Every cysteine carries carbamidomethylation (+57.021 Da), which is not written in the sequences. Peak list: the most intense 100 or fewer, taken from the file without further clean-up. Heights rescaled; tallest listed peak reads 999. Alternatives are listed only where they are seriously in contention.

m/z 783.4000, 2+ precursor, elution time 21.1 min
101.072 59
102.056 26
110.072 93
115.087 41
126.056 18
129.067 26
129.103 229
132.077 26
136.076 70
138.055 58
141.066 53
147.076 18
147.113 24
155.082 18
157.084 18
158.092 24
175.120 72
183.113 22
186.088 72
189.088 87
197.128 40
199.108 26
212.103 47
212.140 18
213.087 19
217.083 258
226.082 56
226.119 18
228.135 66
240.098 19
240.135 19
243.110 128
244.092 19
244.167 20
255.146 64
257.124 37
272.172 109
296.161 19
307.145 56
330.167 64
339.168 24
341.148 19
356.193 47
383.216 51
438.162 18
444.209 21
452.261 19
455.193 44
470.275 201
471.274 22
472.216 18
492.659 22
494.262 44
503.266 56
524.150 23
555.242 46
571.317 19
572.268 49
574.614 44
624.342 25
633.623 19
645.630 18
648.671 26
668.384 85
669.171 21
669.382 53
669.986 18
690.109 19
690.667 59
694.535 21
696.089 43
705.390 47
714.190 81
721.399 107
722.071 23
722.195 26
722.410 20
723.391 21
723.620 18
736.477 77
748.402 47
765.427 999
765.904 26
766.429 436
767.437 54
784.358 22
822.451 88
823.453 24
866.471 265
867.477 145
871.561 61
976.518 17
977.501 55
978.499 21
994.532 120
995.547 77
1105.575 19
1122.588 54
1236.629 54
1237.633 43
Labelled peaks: 175.12: y1, 272.17: y2, 470.28: y4, 571.32: y5, 668.38: y6, 765.43: y7, 383.22: y7^2, 866.47: y8, 994.53: y9, 1122.59: y10, 1236.63: y11, 217.08: b2, 330.17: b3, 444.21: b4, 572.27: b5, 158.09: y1-NH3, 255.15: y2-NH3, 356.19: y3-NH3, 452.26: y4-H2O, 748.40: y7-NH3, 976.52: y9-H2O, 977.50: y9-NH3, 1105.58: y10-NH3, 555.24: b5-NH3, 189.09: a2, 199.11: int TP, 228.14: int IN, 243.11: int NQ, 257.12: int QQ, 296.16: int TPP, 472.22: int NQQT, 494.26: int PPTPT, 101.07: immonium Q, 102.06: immonium E, 669.38: y6 iso1, 766.43: y7 iso1, 767.44: y7 iso2, 867.48: y8 iso1, 978.50: y9-NH3 iso1, 1237.63: y11 iso1
Rank 1: SEINQQTPPTPTPR
Assignment confidence: almost certain, 99%
PTMs: none; Calculated monoisotopic mass: 1564.7845 Da; Error: +0.6 ppm; From protein: Phosphatidylinositol 3,4,5-trisphosphate 5-phosphatase 1 (INPP5D, Q92835); Residues: 1127-1140; Taxon: Homo sapiens; Order not shown by the fragments: S1-E2, P11-T12

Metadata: The sample material stems from Homo sapiens. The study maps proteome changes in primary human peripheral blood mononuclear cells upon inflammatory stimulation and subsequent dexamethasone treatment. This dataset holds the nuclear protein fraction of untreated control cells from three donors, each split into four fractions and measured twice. Nuclear protein extracts of untreated PBMCs, split into four fractions, digested and analysed by LC-MS/MS on a Q Exactive high-resolution mass spectrometer. Conditions of this sample: material: peripheral blood mononuclear cells; treatment: untreated control; extract: nuclear proteins; method: Q Exactive LC-MS/MS. The digestion used trypsin. MS/MS fragmentation: HCD.